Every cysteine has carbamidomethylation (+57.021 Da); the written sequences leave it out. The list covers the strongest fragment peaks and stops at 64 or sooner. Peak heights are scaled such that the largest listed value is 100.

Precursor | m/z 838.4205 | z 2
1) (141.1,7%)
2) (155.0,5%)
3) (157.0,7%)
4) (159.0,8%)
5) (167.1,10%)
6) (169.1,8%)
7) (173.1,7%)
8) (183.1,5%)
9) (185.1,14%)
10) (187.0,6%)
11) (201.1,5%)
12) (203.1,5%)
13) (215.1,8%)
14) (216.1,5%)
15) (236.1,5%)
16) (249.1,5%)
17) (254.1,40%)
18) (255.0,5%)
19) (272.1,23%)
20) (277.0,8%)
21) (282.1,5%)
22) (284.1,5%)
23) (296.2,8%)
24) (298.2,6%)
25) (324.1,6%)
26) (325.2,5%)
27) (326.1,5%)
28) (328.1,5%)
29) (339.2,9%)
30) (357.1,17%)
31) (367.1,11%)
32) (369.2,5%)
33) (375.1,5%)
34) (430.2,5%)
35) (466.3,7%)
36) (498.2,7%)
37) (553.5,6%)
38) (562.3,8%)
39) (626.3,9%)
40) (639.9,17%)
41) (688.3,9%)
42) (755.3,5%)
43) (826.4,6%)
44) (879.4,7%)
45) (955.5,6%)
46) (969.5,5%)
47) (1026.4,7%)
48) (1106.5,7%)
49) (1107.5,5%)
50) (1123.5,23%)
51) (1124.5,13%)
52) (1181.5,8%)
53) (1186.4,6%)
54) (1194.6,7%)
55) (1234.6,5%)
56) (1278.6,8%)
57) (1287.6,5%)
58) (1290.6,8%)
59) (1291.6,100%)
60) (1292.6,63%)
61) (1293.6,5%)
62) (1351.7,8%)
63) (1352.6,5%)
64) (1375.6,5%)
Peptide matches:
  PSSIPAPAEAEAWSPR(+10.01) (99%)
PTMs: a heavy SILAC label on R16
Calculated monoisotopic mass: 1674.8241 Da
Share of listed intensity explained: 60%
Protein: Interleukin-1 receptor-associated kinase 1 (IRAK1, P51617)
Residues: 118-133
Taxon: Homo sapiens
Measured neutral mass: 1674.826 Da
Peak annotations: 157.0 is a2, 159.0 is immonium W, 167.1 is b2-H2O or y1-H2O, 185.1 is b2 or y1, 254.1 is b3-H2O, 272.1 is b3, 282.1 is y2, 357.1 is a4, 367.1 is b4-H2O, 369.2 is y3, 562.3 is y10++, 626.3 is y5, 755.3 is y6, 826.4 is y7, 955.5 is y8, 1026.4 is y9, 1106.5 is y10-NH3, 1107.5 is y10-NH3 13C, 1123.5 is y10, 1124.5 is y10 13C, 1194.6 is y11, 1291.6 is y12, 1292.6 is y12 13C

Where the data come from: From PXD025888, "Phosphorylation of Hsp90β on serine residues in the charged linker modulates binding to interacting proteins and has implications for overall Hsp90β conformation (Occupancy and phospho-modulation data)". Taxonomy: Homo sapiens. The mass spectrometer used for acquisition was Orbitrap Fusion. The fragment scans are low resolution (about ±0.5 m/z).